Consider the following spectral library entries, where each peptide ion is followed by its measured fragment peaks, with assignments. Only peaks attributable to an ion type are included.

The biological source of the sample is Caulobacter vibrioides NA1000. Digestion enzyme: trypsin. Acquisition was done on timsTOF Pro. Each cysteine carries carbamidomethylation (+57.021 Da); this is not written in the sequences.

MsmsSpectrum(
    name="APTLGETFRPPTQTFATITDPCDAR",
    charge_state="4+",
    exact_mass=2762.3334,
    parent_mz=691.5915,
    mz=np.array([1816.93, 1798.92, 1644.85, 1497.77, 1479.76, 973.52, 947.43, 908.97, 858.44, 834.34, 813.91, 749.39, 733.30, 698.87, 670.34, 618.27, 600.26, 525.27, 521.22, 498.26, 478.25, 369.21, 365.22, 361.18, 330.16, 309.64, 270.14, 246.15, 187.07]),
    intensity=np.array([116, 171, 97, 83, 106, 68, 43, 42, 48, 332, 25, 65, 161, 26, 83, 1000, 44, 28, 109, 28, 25, 41, 32, 56, 24, 116, 74, 86, 29]),
    ion=["b17", "b17-H2O", "b15", "b14", "b14-H2O", "b9", "y8", "b17^2", "b16^2", "y7", "b15-H2O^2", "b14^2", "y6", "b13^2", "b7", "y5", "y5-H2O", "internal PPTQT", "y4", "internal PTLGE", "b9-H2O^2", "internal PTLG", "b4-H2O", "y3", "internal ITD", "y5^2", "b3", "y2", "internal GE"]
)
Chance of being right: 0.99

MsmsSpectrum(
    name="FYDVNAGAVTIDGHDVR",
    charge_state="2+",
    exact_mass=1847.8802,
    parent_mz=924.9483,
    mz=np.array([1848.89, 1324.68, 1210.63, 1140.58, 1139.59, 1082.57, 1011.52, 937.44, 919.42, 916.44, 912.46, 894.43, 838.37, 821.35, 811.41, 770.38, 769.88, 761.37, 710.31, 698.32, 662.83, 639.28, 583.30, 570.30, 526.27, 525.24, 506.27, 497.24, 426.16, 389.22, 329.14, 311.14, 283.14, 274.19]),
    intensity=np.array([1000, 102, 89, 149, 110, 104, 210, 33, 52, 49, 423, 59, 29, 67, 124, 65, 46, 51, 167, 151, 46, 60, 237, 33, 90, 122, 33, 97, 348, 49, 37, 37, 77, 60]),
    ion=["parent", "y13", "y12", "y11+i", "y11", "y10", "y9", "b9", "b9-H2O", "parent-NH3^2", "y8", "y8-H2O", "b8", "b8-NH3", "y7", "y15^2+i", "y15^2", "y15-NH3^2", "b6", "y6", "y13^2", "b5", "y5", "y11^2", "y4", "b4", "y9^2", "a4", "b3", "y3", "internal DVN", "b2", "a2", "y2"]
)
Chance of being right: 0.99

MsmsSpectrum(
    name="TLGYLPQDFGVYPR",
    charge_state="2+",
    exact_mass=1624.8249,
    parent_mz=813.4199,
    mz=np.array([1411.71, 1191.62, 1078.53, 981.48, 853.43, 738.39, 591.32, 548.31, 531.26, 530.30, 520.31, 435.23, 417.21, 407.23, 341.15, 334.18, 272.16, 254.15, 215.14]),
    intensity=np.array([56, 192, 1000, 60, 35, 91, 53, 175, 30, 128, 123, 253, 113, 219, 24, 46, 129, 24, 27]),
    ion=["y12", "b11", "y9", "y8", "y7", "y6", "y5", "b5", "y9-NH3^2", "b5-H2O", "a5", "b4", "b4-H2O", "a4", "internal PQD", "internal LGY", "b3", "b3-H2O", "b2"]
)
Chance of being right: 0.99

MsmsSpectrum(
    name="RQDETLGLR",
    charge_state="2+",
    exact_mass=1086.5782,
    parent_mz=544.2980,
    mz=np.array([1087.59, 931.48, 914.46, 803.43, 800.39, 743.36, 688.41, 630.28, 602.28, 559.36, 535.78, 535.30, 529.23, 400.19]),
    intensity=np.array([1000, 12, 18, 16, 22, 11, 17, 10, 10, 19, 74, 17, 13, 22]),
    ion=["parent", "y8", "y8-NH3", "y7", "b7", "b6", "y6", "b5", "a5", "y5", "parent-NH3^2", "parent-H2O^2", "b4", "b3"]
)
Chance of being right: 0.99

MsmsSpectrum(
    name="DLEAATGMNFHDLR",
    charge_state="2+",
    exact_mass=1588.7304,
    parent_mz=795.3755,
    mz=np.array([1589.74, 1232.59, 1214.56, 1161.54, 1090.50, 989.46, 932.44, 801.41, 786.38, 687.36, 681.32, 672.31, 601.28, 583.28, 581.28, 545.76, 540.29, 500.23, 429.20, 411.18, 403.23, 358.16, 288.20, 272.12, 230.11]),
    intensity=np.array([1000, 117, 360, 416, 609, 730, 153, 65, 168, 115, 239, 83, 221, 111, 134, 263, 146, 270, 209, 59, 94, 595, 60, 61, 127]),
    ion=["parent", "y11", "y11-H2O", "y10", "y9", "y8", "y7", "y6", "parent-H2O^2", "y5", "y12^2", "y12-H2O^2", "b6", "b6-H2O", "y10^2", "y9^2", "y4", "b5", "b4", "b4-H2O", "y3", "b3", "y2", "internal EAA", "internal ATG"]
)
Chance of being right: 0.99